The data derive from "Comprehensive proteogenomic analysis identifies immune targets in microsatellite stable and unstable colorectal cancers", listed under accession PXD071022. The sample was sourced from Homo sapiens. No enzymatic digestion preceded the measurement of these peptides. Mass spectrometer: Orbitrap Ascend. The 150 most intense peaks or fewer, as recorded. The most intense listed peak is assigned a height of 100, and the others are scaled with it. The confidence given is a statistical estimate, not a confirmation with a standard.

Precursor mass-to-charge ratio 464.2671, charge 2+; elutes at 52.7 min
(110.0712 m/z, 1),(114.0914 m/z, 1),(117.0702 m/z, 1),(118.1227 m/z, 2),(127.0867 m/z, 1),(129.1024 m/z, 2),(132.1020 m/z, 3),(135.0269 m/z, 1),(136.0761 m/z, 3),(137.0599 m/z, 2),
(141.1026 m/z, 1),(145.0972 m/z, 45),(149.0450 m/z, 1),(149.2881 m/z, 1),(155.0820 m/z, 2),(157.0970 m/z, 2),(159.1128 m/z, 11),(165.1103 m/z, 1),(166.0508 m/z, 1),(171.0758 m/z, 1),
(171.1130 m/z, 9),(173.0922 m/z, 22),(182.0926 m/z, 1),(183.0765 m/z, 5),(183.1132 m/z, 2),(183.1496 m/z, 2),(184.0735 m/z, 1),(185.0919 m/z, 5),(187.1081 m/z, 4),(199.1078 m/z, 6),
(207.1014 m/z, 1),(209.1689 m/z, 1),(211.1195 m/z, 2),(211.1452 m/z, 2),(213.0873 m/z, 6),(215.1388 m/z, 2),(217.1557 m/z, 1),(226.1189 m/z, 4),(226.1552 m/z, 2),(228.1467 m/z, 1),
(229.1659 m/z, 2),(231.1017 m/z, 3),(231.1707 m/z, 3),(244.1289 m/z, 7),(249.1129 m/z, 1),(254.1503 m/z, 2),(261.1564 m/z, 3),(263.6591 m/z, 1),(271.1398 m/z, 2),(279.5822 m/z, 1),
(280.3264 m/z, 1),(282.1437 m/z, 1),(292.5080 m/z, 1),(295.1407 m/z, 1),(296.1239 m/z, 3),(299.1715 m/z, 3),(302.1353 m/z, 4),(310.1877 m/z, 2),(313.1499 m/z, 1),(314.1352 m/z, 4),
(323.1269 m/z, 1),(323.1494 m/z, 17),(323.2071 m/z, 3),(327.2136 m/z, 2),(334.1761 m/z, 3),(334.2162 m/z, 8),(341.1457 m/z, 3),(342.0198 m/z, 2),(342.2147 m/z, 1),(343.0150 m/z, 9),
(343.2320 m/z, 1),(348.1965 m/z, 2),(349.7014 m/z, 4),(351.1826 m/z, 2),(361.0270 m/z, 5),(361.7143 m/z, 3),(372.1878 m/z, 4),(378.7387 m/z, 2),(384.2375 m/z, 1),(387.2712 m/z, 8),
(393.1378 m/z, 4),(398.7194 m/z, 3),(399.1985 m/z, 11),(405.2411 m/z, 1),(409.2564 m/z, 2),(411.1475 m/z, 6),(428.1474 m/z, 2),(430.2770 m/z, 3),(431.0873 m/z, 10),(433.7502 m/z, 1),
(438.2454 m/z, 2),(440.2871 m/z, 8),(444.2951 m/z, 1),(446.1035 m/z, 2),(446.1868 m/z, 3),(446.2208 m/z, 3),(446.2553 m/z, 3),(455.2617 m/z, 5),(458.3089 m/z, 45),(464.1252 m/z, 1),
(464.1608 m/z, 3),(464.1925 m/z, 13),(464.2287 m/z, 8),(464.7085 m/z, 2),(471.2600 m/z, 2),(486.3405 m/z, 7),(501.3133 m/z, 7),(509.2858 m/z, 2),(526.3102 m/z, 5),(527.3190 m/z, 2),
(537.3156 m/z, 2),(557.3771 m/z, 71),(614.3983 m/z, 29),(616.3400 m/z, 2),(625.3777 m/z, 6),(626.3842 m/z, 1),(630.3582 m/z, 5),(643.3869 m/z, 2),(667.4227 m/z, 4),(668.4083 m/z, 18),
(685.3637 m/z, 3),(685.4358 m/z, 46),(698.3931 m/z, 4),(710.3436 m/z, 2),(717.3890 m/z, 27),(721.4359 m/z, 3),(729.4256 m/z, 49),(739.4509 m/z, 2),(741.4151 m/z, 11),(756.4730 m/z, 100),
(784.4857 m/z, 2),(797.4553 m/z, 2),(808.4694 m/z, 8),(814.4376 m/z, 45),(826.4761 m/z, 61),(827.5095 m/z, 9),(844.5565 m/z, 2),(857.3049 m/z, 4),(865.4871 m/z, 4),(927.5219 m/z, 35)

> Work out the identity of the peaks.
y1 +L 132.1020, y2 +V 231.1707, y3 +R 387.2712, y4 +V 486.3405, y5 +A 557.3771, y6 +G 614.3983, y7 +D 729.4256, y8 +P 826.4761, b2 +TP 199.1078, b3 +D 314.1352, b8²⁺ 398.7194, y1-H2O 114.0914, y8-H2O 808.4694, b3-H2O 296.1239, a2 171.1130, p-H2O²⁺ 455.2617, p 927.5219, int(AVR) 327.2136, int(PDGA) 341.1457, int(GAVR) 384.2375

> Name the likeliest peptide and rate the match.
TPDGAVRVL
P(correct): 0.99
Probable co-eluting peptide: TAAQVARVL (2+), giving b2 173.0922, b3 244.1289, b4 372.1878, y4 458.3089, b5 471.2600, y6 685.4358, b7 698.3931, y7 756.4730, y8 827.5095